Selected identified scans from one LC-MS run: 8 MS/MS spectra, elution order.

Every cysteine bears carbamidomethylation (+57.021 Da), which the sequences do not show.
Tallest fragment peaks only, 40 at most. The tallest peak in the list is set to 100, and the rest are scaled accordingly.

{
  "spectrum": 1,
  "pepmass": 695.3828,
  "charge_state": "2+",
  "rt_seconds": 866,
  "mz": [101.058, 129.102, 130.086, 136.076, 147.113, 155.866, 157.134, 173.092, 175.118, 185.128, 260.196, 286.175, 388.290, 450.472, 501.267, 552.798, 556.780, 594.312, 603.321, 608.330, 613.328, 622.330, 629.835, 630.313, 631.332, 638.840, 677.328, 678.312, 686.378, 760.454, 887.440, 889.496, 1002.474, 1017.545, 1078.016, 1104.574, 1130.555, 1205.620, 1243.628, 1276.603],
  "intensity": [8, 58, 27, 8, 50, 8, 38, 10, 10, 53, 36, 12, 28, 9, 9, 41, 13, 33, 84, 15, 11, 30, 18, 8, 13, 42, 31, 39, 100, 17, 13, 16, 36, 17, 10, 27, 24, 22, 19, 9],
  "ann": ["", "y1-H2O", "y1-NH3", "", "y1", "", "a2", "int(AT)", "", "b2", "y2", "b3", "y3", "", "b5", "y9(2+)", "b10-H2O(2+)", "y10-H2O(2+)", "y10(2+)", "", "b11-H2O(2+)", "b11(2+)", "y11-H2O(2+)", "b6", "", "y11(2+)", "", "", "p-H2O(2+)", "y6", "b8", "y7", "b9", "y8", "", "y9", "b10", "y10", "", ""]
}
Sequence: LATSQEKEDKLK
Confidence: almost certain, 99%
Chemical formula: C59H104N16O22; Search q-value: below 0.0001; Order taken from the database: K7-E8

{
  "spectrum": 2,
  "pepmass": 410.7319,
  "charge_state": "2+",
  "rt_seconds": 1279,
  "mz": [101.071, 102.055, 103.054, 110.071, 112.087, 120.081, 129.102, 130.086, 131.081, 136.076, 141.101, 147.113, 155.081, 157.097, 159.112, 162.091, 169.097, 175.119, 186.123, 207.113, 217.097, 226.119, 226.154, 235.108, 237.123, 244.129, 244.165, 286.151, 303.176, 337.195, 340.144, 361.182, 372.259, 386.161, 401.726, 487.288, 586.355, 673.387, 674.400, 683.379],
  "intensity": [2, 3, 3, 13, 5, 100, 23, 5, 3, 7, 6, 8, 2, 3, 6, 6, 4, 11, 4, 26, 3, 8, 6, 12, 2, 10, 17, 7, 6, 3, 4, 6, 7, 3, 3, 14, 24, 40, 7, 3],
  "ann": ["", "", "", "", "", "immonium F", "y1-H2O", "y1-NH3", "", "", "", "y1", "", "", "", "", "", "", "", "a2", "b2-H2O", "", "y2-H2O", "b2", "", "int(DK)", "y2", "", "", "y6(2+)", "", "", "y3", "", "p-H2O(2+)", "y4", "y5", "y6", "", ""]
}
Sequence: FSVDKPK
Confidence: almost certain, 99%
Chemical formula: C38H61N9O11; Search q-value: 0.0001; Order taken from the database: none

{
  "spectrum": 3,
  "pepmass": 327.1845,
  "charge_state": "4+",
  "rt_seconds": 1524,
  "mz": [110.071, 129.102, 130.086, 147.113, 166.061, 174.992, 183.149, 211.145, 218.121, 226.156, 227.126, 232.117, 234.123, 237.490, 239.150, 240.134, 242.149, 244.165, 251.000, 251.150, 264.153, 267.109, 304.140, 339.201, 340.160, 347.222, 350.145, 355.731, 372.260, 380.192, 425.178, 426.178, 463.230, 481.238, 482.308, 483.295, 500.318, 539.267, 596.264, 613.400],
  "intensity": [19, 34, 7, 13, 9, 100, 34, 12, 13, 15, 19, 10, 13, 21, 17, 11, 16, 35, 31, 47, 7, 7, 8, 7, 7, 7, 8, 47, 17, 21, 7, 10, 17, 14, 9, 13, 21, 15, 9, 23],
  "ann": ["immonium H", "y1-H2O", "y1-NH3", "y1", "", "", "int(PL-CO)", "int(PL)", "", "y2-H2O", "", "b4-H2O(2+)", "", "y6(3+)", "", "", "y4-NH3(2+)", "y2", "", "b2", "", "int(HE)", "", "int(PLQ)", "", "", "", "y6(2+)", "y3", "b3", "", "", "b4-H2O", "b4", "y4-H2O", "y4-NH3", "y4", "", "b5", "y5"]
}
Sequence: LHETDPLQKPK
Confidence: almost certain, 99%
Chemical formula: C58H96N16O18; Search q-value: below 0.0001; Order taken from the database: L1-H2

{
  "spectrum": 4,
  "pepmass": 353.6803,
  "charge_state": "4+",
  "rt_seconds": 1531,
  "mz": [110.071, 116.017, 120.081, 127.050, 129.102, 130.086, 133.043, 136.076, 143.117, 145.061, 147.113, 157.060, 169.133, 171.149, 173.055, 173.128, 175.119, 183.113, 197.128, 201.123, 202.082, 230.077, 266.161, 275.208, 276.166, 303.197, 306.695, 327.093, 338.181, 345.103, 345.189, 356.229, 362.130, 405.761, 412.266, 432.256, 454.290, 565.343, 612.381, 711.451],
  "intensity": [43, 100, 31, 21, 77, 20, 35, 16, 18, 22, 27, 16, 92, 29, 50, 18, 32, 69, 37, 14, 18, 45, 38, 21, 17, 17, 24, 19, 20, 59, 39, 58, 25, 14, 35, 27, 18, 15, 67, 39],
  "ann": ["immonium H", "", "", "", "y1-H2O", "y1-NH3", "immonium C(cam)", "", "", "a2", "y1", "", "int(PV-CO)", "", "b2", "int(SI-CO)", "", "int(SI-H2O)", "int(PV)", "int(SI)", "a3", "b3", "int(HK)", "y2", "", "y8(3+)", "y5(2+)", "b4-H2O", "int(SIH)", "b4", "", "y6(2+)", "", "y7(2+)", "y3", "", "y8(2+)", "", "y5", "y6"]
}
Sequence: DGGDCPVVSIHKK
Confidence: almost certain, 99%
Chemical formula: C59H98N18O20S; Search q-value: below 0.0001; Order taken from the database: D1-G2, S9-I10

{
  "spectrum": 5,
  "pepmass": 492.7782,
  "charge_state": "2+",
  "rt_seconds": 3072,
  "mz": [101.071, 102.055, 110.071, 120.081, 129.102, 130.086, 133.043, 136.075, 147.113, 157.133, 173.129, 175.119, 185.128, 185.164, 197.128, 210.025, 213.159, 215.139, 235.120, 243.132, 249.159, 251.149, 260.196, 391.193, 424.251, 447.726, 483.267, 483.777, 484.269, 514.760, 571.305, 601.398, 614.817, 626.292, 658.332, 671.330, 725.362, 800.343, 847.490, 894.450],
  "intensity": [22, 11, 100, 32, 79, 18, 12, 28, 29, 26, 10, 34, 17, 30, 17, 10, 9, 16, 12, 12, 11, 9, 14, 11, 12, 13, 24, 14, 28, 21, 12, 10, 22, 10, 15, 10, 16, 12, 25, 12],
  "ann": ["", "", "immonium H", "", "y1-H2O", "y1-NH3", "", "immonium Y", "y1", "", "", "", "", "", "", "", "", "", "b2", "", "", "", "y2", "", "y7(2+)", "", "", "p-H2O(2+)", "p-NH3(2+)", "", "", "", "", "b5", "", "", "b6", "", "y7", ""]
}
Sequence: HPDLYVLK
Confidence: almost certain, 99%
Chemical formula: C47H73N11O12; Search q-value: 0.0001; Order taken from the database: D3-Y5

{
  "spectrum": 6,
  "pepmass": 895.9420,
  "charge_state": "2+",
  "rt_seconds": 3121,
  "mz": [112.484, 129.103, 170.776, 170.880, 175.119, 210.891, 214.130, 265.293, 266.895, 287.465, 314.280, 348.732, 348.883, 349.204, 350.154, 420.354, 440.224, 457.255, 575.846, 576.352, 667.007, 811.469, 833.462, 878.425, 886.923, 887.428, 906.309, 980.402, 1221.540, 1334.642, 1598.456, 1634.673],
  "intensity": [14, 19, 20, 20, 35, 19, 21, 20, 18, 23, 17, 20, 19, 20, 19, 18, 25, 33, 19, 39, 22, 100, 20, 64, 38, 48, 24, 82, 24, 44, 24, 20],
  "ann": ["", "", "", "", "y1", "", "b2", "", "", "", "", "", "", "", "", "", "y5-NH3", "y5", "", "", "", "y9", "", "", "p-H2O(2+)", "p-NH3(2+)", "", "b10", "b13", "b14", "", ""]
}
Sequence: GRGGSTGYEDAVALPAGGR
Confidence: highly likely, 90%
Chemical formula: C74H119N25O27; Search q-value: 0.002; Order taken from the database: G1-R2, G3-D10, A11-A13, P15-G18

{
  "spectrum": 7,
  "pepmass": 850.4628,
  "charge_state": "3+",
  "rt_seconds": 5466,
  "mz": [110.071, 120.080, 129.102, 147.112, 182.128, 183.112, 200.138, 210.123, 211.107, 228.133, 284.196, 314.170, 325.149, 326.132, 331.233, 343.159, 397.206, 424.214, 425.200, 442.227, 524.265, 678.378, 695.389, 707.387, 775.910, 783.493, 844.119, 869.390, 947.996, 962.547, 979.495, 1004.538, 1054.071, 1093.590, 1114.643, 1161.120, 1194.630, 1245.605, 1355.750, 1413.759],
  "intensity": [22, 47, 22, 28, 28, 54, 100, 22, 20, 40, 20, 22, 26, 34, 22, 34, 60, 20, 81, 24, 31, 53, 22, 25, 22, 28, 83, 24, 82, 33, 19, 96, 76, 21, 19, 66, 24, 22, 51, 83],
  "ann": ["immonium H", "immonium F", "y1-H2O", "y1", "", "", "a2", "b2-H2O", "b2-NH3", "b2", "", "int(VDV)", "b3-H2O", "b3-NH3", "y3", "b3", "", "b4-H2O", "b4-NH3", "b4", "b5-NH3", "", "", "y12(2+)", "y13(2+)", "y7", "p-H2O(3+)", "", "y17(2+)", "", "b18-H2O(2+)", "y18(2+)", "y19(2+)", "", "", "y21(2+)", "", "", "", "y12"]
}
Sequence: QVDVVISAVSHPEEQFPLIEAIK via the M+1 peak
Confidence: highly likely, 90%
Chemical formula: C116H186N28O36; Order taken from the database: Q1-V2, S7-S10, P12-F16, P17-E20, A21-I22

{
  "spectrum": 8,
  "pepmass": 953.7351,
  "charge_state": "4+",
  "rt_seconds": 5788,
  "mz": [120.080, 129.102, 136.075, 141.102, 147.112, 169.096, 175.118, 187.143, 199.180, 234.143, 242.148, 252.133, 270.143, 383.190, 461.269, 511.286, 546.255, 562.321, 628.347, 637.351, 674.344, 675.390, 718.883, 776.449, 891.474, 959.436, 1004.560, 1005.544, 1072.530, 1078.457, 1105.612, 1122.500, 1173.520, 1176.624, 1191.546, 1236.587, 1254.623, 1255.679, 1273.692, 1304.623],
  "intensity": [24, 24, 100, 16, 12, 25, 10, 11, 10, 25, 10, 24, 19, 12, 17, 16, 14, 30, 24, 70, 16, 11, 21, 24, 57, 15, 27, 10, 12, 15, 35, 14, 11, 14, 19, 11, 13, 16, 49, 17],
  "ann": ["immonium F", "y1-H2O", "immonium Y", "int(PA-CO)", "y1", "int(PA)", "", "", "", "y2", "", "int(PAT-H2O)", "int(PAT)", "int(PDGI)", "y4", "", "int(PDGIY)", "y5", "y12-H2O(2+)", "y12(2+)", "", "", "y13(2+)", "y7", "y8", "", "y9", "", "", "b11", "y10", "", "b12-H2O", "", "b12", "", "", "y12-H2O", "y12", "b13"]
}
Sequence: FAGTLDQGAGCLIIFDDAKPDGIYPATLDTITNISK
Confidence: highly likely, 90%
Chemical formula: C170H267N41O56S; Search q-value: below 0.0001; Order taken from the database: F1-C11, I14-I23, P25-A26, T30-I31, N33-I34

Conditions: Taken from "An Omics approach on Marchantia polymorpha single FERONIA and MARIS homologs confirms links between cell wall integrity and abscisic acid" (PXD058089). Sample: Marchantia polymorpha. Sample details: run type: fraction series; material: thallus with rhizoids; pooled conditions: Tak-1, Tak-2, Mpfer-1, Mpmri-1; extract: strong cation exchange fractionation; fraction: SCX fraction 8. The digesting enzyme was trypsin. Instrument used: Q Exactive Plus. Fragmentation used: HCD.